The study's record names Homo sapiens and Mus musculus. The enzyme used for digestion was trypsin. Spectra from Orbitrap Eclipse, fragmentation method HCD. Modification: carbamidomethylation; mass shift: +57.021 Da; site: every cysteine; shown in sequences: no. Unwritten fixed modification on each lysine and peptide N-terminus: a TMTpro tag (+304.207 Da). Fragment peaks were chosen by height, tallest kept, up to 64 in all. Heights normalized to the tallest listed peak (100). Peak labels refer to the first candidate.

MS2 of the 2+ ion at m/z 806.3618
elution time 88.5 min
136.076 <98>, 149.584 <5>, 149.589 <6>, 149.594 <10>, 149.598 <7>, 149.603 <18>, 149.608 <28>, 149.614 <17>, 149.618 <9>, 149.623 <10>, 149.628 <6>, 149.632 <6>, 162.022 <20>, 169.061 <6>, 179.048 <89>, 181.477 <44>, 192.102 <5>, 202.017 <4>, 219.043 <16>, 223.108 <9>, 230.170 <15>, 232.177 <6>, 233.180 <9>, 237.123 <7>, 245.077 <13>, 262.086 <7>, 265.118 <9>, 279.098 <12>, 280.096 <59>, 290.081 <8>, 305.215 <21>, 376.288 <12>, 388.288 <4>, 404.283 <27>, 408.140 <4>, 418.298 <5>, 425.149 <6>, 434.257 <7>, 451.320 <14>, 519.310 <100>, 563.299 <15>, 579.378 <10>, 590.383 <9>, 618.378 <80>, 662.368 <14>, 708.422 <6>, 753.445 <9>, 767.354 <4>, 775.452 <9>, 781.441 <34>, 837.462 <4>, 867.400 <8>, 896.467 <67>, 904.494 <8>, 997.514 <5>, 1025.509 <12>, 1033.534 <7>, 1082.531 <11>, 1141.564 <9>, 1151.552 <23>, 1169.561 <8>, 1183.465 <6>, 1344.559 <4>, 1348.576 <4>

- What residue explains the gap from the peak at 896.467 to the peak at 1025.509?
  Peak-to-peak difference 129.042; matches glutamate (E), residue mass 129.043.

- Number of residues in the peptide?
  11 amino acid residues.

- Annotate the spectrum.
  179.048 -> y(1) +C | 280.096 -> y(2) +T | 404.283 -> b(1) +V | 519.310 -> b(2) +D | 618.378 -> b(3) +V | 781.441 -> b(4) +Y | 896.467 -> b(5) +D | 1025.509 -> b(6) +E | 1082.531 -> b(7) +G | 1169.561 -> b(8) +S | 262.086 -> y(2)-H2O | 425.149 -> y(3)-H2O | 1151.552 -> b(8)-H2O | 376.288 -> a(1) | 590.383 -> a(3) | 753.445 -> a(4) | 997.514 -> a(6) | 1141.564 -> a(8) | 237.123 -> YT-CO internal | 245.077 -> DE internal | 265.118 -> YT internal | 279.098 -> YD internal | 408.140 -> YDE internal | 136.076 -> imm Y | 305.215 -> intact tag

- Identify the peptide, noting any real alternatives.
  VDVYDEGSYTC - very strong

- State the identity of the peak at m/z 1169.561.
  m/z: 1169.561 | Ion: b(8) | Description: the first 8 residues (VDVYDEGS), charge 1+

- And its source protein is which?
  Limbic system-associated membrane protein (LSAMP, Q13449, Homo sapiens), residues 101 to 111 (shared; other genes: 1).